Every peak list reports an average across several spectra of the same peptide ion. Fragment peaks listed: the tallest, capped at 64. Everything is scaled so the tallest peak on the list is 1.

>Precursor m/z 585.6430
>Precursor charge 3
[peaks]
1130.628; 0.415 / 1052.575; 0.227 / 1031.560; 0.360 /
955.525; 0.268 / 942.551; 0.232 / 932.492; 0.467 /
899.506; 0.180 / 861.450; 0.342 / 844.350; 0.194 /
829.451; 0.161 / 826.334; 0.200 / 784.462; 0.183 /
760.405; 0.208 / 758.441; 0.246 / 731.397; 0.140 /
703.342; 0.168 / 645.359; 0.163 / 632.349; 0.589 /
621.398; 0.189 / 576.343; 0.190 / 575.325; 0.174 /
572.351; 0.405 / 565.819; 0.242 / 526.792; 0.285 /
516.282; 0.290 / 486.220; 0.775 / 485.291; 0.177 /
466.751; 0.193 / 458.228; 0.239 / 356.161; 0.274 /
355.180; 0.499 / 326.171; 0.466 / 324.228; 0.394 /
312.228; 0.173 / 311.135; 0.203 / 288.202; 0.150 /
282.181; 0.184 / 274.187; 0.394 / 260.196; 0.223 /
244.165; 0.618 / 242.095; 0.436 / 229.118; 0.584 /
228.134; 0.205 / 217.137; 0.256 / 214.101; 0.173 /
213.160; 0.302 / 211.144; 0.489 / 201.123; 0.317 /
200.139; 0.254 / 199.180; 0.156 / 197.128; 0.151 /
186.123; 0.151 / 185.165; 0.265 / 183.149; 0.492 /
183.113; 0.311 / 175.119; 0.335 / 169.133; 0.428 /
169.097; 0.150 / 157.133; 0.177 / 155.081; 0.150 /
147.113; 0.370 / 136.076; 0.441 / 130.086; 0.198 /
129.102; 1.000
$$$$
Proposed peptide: LMKN[Deamidated]NTPGNYTFILK
Confidence: tentative, 50%
Competing matches: LMKNN[Deamidated]TPGNYTFILK (tentative, 40%)
Too few site-determining ions to place the modification firmly.
Annotation, taking the likeliest candidate: 147.113 = y1, 260.196 = y2, 621.398 = y5, 784.462 = y6, 955.525 = y8, 1052.575 = y9, 526.792 = y9++, 703.342 = b6, 129.102 = y1-H2O, 130.086 = y1-NH3, 217.137 = a2, 136.076 = immonium Y

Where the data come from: Sample organism: Escherichia coli. The experiment used HCD for fragmentation.